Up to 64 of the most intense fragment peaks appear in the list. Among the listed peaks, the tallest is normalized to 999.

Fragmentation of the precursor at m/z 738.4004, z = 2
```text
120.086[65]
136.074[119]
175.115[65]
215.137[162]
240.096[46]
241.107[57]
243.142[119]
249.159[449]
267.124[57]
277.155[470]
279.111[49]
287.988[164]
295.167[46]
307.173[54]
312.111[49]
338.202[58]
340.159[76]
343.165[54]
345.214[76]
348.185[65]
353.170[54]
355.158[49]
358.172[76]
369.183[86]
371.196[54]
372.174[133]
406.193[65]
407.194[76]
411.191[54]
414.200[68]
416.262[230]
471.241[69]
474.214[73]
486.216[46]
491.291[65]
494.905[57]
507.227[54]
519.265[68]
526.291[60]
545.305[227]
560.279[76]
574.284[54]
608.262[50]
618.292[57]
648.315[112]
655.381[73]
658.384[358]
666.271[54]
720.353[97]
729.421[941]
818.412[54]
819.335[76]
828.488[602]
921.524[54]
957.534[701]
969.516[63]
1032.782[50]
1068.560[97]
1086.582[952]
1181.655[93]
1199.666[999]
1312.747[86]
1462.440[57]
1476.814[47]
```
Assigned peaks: 136.074 [imm. Y] | 249.159 [a2] | 277.155 [b2] | 372.174 [internal-LEE] | 416.262 [y3] | 471.241 [internal-LEEV] | 545.305 [y4] | 648.315 [b5] | 658.384 [y5] | 729.421 [y6] | 828.488 [y7] | 957.534 [y8] | 1068.560 [y9-H2O] | 1086.582 [y9] | 1181.655 [y10-H2O] | 1199.666 [y10] | 1312.747 [y11]
Candidate sequences:
- YLLEEVALEQIR: 99%
PTMs: none | Calculated mass: 1474.8031 Da | Mass error: -11.4 ppm | Intensity explained: 68% | Cleavages seen: 9 of 11

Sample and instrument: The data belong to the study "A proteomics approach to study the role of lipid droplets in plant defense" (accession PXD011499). The sample derives from Arabidopsis thaliana. Experimental condition: material: leaf lipid droplets. The enzyme used for digestion was trypsin. The instrument in this experiment was TripleTOF 5600.